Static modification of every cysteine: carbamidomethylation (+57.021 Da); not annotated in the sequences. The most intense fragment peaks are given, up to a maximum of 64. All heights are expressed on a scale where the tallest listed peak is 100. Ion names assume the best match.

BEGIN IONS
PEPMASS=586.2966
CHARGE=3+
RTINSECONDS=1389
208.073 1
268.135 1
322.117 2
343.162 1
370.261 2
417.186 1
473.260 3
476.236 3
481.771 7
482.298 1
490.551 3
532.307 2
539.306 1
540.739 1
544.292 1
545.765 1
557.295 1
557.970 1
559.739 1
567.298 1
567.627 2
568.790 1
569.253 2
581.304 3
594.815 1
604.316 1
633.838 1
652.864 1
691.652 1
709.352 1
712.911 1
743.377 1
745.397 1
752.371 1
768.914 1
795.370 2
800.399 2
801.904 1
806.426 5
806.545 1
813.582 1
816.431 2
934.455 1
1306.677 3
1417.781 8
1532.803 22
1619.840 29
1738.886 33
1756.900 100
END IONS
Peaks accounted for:
| m/z | ion |
|---|---|
| 709.352 | y6+ |
| 806.426 | y7+ +P |
| 481.771 | y8++ +R |
| 1417.781 | y12+ |
| 1532.803 | y13+ +D |
| 1619.840 | y14+ +S |
| 795.370 | b7+ |
| 476.236 | b8++ +R |
| 604.316 | y5-H2O+ |
| 473.260 | y8-NH3++ |
| 801.904 | y14-NH3++ |
| 322.117 | b3-H2O+ |
| 934.455 | b8-NH3+ |
| 1756.900 | precursor+ |
ID: HSDLVQDRPSTAQFR
Posterior probability: 0.90
Precursor mass error: +1.5 ppm; Intensity explained: 69%; Bond coverage: 6 of 14; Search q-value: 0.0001; Order taken from the database: L4-D7, S10-R15

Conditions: organism=Arabidopsis thaliana. Experimental condition: material: seedlings; time: 10 days; extract: anti-GFP immunoprecipitation. The protease here was trypsin. Mass spectrometer timsTOF Pro, fragmentation CID.